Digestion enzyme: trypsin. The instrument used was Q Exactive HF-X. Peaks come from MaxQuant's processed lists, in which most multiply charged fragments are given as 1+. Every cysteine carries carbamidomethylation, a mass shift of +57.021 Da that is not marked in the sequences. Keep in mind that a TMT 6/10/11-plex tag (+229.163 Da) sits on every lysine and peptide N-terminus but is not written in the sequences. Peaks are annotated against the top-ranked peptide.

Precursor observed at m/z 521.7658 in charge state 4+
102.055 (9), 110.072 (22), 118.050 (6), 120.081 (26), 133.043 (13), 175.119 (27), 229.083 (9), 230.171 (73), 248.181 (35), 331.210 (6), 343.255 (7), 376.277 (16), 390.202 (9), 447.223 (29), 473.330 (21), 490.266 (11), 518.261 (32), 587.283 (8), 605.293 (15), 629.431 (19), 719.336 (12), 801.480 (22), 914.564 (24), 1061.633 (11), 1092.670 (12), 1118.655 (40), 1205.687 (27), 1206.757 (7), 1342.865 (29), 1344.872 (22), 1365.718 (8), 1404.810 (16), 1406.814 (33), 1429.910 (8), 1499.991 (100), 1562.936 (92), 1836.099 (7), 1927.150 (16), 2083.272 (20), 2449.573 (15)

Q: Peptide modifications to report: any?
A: No, none to report.

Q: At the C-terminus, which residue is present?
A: Lysine, symbol K.

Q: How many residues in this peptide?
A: Length: 15 residues.

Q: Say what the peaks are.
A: 376.277 is y1 +K | 473.330 is y2 +P | 629.431 is y3 +R | 801.480 is y5 +GD | 914.564 is y6 +L | 1061.633 is y7 +F | 1118.655 is y8 +G | 1205.687 is y9 +S | 1365.718 is y10 +C | 390.202 is b1 +C | 447.223 is b2 +G | 518.261 is b3 +A | 605.293 is b4 +S | 719.336 is b5 +N | 587.283 is b4-H2O | 490.266 is a3 | 120.081 is immonium F | 133.043 is immonium C(cam) | 230.171 is tag ion

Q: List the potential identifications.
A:
- CGASNCSGFLGDRPK 99%

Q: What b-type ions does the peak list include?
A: b1, b2, b3, b4 and b5.